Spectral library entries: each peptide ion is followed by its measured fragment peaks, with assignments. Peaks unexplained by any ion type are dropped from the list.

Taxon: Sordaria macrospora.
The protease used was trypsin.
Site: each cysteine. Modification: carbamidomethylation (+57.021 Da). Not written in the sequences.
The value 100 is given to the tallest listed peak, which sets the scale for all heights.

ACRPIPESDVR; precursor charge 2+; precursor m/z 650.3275
112.088 1 immonium R-NH3
175.119 9 y(1)
232.075 3 b(2)
257.161 3 y(2)-NH3
274.187 100 y(2)
360.181 1 a(3)
371.150 2 b(3)-NH3
388.177 11 b(3)
429.160 2 int(PESD)
476.247 4 y(4)
598.312 5 b(5)
641.321 2 precursor-H2O(2+)
702.341 6 y(6)
824.413 6 b(7)
911.436 1 b(8)
912.477 20 y(8)
1026.469 97 b(9)
1051.548 1 y(9)-NH3
1125.537 1 b(10)
Match confidence: very high, 99%

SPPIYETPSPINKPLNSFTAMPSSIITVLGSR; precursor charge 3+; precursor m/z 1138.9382
264.134 3 b(3)-H2O
282.145 9 b(3)
308.197 4 int(PPI)
319.173 3 y(3)
325.186 3 int(PIN)
367.236 5 a(4)
377.220 1 b(4)-H2O
394.162 1 int(YET)
395.229 10 b(4)
412.222 1 int(SPIN)
432.257 4 y(4)
453.283 3 int(PINK)
471.260 2 int(PPIY)
503.250 1 int(PIYE)
509.272 1 int(PSPIN)
530.296 2 a(5)
531.318 1 y(5)
540.282 3 b(5)-H2O
558.293 8 b(5)
600.305 4 int(PPIYE)
604.297 2 int(PIYET)
632.373 4 y(6)
637.367 5 int(PSPINK)
659.342 2 a(6)
669.323 3 b(6)-H2O
687.335 9 b(6)
701.349 3 int(PPIYET)
745.460 5 y(7)
770.371 7 b(7)-H2O
788.383 13 b(7)
858.539 1 y(8)
885.435 3 b(8)
945.573 3 y(9)
954.456 1 b(9)-H2O
972.470 2 b(9)
1032.602 4 y(10)
1060.072 2 y(20)(2+)
1078.057 1 b(20)(2+)
1111.645 2 y(11)-H2O
1112.616 2 y(11)-NH3
1129.662 100 y(11)
1182.600 2 b(11)
1260.697 21 y(12)
1331.733 18 y(13)
1364.737 3 y(26)(2+)
1420.761 3 y(27)-NH3(2+)
1424.746 2 b(13)
1429.264 2 y(27)(2+)
1432.777 18 y(14)
1510.805 2 y(28)(2+)
1579.848 7 y(15)
1607.359 2 y(30)-NH3(2+)
1615.847 4 y(30)(2+)
1666.878 6 y(16)
1780.927 3 y(17)
1991.062 22 y(19)
2137.076 3 b(20)-H2O
2268.127 2 b(21)-H2O
2286.124 1 b(21)
2443.330 12 y(23)
2609.397 7 y(25)-H2O
2627.416 45 y(25)
3002.551 4 y(28)-H2O
3020.571 18 y(28)
Match confidence: very high, 99%

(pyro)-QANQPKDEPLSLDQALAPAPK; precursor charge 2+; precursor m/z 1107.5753
155.082 1 a(2)
169.097 2 int(AP)
183.077 2 b(2)
226.154 40 y(2)-H2O
243.109 6 int(NQ)
244.091 1 int(DQ)
244.165 77 y(2)
297.119 11 b(3)
314.145 15 int(ANQ)
315.201 4 y(3)
341.183 6 int(PKD)
397.183 1 a(4)
408.151 5 b(4)-NH3
412.255 100 y(4)
425.178 19 b(4)
428.214 2 int(LDQA)
470.225 14 int(PKDE)
483.292 36 y(5)
522.231 2 b(5)
596.380 9 y(6)
654.342 2 int(PLSLDQ)
667.417 4 y(7)
680.359 3 int(PKDEPL)
747.351 2 b(7)-H2O
748.335 3 b(7)-NH3
765.352 30 b(7)
778.449 2 y(8)-NH3
795.474 16 y(8)
877.360 3 b(8)-NH3
894.394 38 b(8)
910.503 13 y(9)
1023.585 4 y(10)
1104.529 7 b(10)
1110.605 6 y(11)
1174.551 2 b(11)-NH3
1191.574 3 b(11)
1320.747 51 y(13)
1419.675 8 b(13)
1432.778 2 y(14)-NH3
1449.783 6 y(14)
1547.785 6 y(15)-NH3
1564.819 17 y(15)
1731.831 2 b(16)
1785.872 2 b(17)-NH3
1802.908 3 b(17)
1970.987 13 b(19)
Match confidence: very high, 99%

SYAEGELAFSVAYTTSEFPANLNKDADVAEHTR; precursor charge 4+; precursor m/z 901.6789
251.102 25 b(2)
258.146 3 int(SVA)
276.166 3 y(2)
283.140 3 int(PAN)
300.155 4 int(GEL)
304.129 2 b(3)-H2O
316.114 2 int(EGE)
316.163 3 int(FPA)
322.139 13 b(3)
364.150 2 int(YAE)
371.191 3 int(GELA)
387.152 3 int(AEGE)
405.214 2 int(AFSV)
413.225 8 y(3)
433.169 2 b(4)-H2O
451.181 5 b(4)
542.269 4 y(4)
613.304 10 y(5)
619.233 6 b(6)-H2O
637.241 4 b(6)
712.375 18 y(6)
732.319 4 b(7)-H2O
739.362 2 y(20)(3+)
750.328 7 b(7)
803.358 8 b(8)-H2O
821.368 10 b(8)
827.405 5 y(7)
898.437 10 y(8)
950.419 4 b(9)-H2O
955.463 3 y(17)-NH3(2+)
968.432 5 b(9)
1013.464 15 y(9)
1037.461 12 b(10)-H2O
1055.468 2 b(10)
1100.021 3 y(20)-NH3(2+)
1136.518 2 b(11)-H2O
1141.568 4 y(10)
1190.076 7 y(21)(2+)
1190.571 20 y(21)(2+) iso1
1207.557 4 b(12)-H2O
1255.605 14 y(11)
1368.679 6 y(12)
1482.729 5 y(13)
1633.793 8 y(15)-NH3
1650.822 100 y(15)
1780.847 5 y(16)-NH3
1797.886 51 y(16)
1909.897 3 y(17)-NH3
1926.930 22 y(17)
1996.930 4 y(18)-NH3
2013.957 57 y(18)
2115.011 69 y(19)
2216.058 64 y(20)
2362.120 9 y(21)-NH3
2433.137 8 y(22)-NH3
Match confidence: very high, 99%

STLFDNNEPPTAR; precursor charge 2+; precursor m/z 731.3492
120.081 8 immonium F
158.092 1 y(1)-NH3
161.092 3 a(2)
171.076 6 b(2)-H2O
175.119 7 y(1)
189.087 8 b(2)
233.165 5 int(LF-CO)
244.094 1 int(NE)
246.156 5 y(2)
261.159 2 int(LF)
263.104 1 int(FD)
284.160 28 b(3)-H2O
302.172 6 b(3)
347.207 1 y(3)
376.188 4 int(LFD)
444.257 9 y(4)
473.163 2 int(DNNE)
523.298 2 y(5)-H2O
524.282 4 y(5)-NH3
541.308 100 y(5)
546.254 1 b(5)-H2O
652.343 3 y(6)-H2O
670.352 10 y(6)
775.325 1 b(7)-NH3
784.395 11 y(7)
881.406 3 y(8)-NH3
898.436 22 y(8)
921.390 1 b(8)
996.447 5 y(9)-NH3
1013.462 40 y(9)
1143.506 5 y(10)-NH3
1160.530 26 y(10)
1273.627 5 y(11)
Match confidence: very high, 99%

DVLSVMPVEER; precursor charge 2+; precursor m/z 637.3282
104.053 2 immonium M
158.093 1 y(1)-NH3
173.128 2 int(LS-CO)
175.119 11 y(1)
183.113 1 int(LS-H2O)
187.108 58 a(2)
201.124 8 int(LS)
215.102 62 b(2)
300.191 6 a(3)
304.161 17 y(2)
310.175 1 b(3)-H2O
315.165 6 y(5)(2+)
328.187 17 b(3)
397.208 34 b(4)-H2O
415.218 9 b(4)
431.234 1 int(LSVM)
433.206 1 y(3)
455.212 1 int(PVEE)
496.277 11 b(5)-H2O
612.298 6 y(5)-NH3
629.326 100 y(5)
742.359 1 y(6)-H2O
743.337 3 y(6)-NH3
760.366 85 y(6)
859.433 46 y(7)
946.468 90 y(8)
1041.537 2 y(9)-H2O
1059.550 28 y(9)
Match confidence: very high, 99%